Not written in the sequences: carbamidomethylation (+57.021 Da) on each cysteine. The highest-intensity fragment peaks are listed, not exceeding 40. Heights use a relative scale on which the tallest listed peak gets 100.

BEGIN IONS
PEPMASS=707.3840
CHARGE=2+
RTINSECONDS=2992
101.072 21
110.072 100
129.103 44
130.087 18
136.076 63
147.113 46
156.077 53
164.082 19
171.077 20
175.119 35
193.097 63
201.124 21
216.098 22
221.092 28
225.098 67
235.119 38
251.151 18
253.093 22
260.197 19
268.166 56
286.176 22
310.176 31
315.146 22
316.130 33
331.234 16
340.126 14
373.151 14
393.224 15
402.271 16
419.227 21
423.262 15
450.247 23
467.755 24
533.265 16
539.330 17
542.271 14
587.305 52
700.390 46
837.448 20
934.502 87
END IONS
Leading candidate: N(deam)HSATHLLHAALK - 0.90
PTMs: deamidation on N1
Elemental formula: C62H100N20O18
Theoretical neutral mass: 1412.7524 Da
Error: +0.7 ppm
Matched intensity: 35%
Backbone bonds with an ion: 7 of 12
Protein: Alanine--tRNA ligase (alaS, P67010)
Protein positions: 564-576
Protein's organism: Staphylococcus aureus
Residues the ladder does not order: N1-H2, A4-L8
Peaks accounted for: {"110.07": "imm(H)", "129.10": "y1-H2O", "130.09": "y1-NH3", "147.11": "y1", "225.10": "a2", "253.09": "b2", "260.20": "y2", "316.13": "b6-H2O++", "331.23": "y3", "340.13": "b3", "393.22": "internal-LHAA", "402.27": "y4", "533.27": "b10-H2O++", "539.33": "y5", "542.27": "b10++"}

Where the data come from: Derived from Staphylococcus aureus. Sample conditions: strain: SA191REV (sequence type 239); material: cells; medium: LB. The protease here was trypsin. Run on Q Exactive HF.